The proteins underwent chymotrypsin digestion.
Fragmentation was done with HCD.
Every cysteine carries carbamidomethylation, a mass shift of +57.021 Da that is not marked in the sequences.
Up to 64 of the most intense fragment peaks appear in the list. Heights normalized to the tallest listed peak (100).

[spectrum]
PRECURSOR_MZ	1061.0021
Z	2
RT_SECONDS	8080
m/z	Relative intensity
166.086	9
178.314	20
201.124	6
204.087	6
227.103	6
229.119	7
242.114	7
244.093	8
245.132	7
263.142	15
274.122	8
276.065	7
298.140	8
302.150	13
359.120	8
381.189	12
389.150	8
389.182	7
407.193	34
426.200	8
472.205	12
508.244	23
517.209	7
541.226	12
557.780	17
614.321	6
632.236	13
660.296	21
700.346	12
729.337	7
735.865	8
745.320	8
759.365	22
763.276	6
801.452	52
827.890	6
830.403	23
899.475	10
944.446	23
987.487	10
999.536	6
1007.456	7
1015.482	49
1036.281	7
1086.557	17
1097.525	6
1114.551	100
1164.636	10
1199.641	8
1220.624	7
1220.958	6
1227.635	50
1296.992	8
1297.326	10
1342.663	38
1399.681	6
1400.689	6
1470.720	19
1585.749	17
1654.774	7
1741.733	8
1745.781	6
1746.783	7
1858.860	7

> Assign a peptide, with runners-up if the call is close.
RAETSDVANAVLDGADCIML (confidence 99%)

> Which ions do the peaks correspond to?
  201.124 internal-LD-CO
  229.119 internal-LD
  244.093 internal-DGA
  245.132 y2-H2O
  263.142 y2
  274.122 internal-CI
  276.065 internal-DC
  359.120 internal-DGAD
  389.150 internal-DCI
  508.244 b10²⁺
  557.780 b11²⁺
  614.321 b12²⁺
  660.296 b6
  700.346 b14²⁺
  735.865 b15²⁺
  759.365 b7
  830.403 b8
  944.446 b9
  987.487 a10
  1007.456 y9
  1015.482 b10
  1086.557 a11
  1097.525 b11-NH3
  1114.551 b11
  1199.641 a12
  1227.635 b12
  1342.663 b13
  1399.681 b14
  1400.689 b14 isotope
  1470.720 b15
  1585.749 b16
  1745.781 b17
  1746.783 b17 isotope
  1858.860 b18

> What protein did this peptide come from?
Pyruvate kinase PKLR (PKLR, P30613), residues 385 to 404.

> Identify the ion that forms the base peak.
The identity of the m/z 1114.551 peak is b11: the first 11 residues (RAETSDVANAV), charge 1+.